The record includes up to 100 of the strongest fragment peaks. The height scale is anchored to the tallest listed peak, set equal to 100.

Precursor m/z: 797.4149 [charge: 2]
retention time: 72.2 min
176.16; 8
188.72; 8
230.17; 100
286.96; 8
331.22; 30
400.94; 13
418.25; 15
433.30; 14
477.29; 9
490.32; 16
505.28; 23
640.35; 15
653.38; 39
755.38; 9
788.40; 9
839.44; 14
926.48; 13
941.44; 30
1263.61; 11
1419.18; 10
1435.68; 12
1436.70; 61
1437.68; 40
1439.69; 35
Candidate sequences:
#1 [TMT6plex]-TSSYSGEYGGK[TMT6plex]	0.99
PTMs: a TMT 6/10/11-plex tag on the N-terminus and a TMT 6/10/11-plex tag on K11; Formula: C64[13C]8H110N14[15N]2O24; Precursor mass error: +4.0 ppm; Explained intensity: 59%; Bonds covered: 8 of 10; Source protein: Zymogen granule membrane protein 16 (Zg16, Q8K0C5); Protein positions: 23-33; Protein's organism: Mus musculus; Measured neutral mass: 1592.815 Da; Order not fixed by the main ion series: G6-E7, G10-K11
Ion assignments: y(2) 433.30, y(3) 490.32, y(4) 653.38, y(6) 839.44, y(7) 926.48, y(10) 1263.61, b(1) 331.22, b(2) 418.25, b(3) 505.28, b(5) 755.38, b(7) 941.44, a(3) 477.29, cleaved tag 230.17

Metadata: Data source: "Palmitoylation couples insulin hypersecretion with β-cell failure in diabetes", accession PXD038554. Material from Mus musculus was analysed. Sample conditions: material: pancreatic islets; extract: acyl-RAC palmitoylated protein enrichment. Proteolysis: trypsin. These spectra were measured on Q Exactive HF.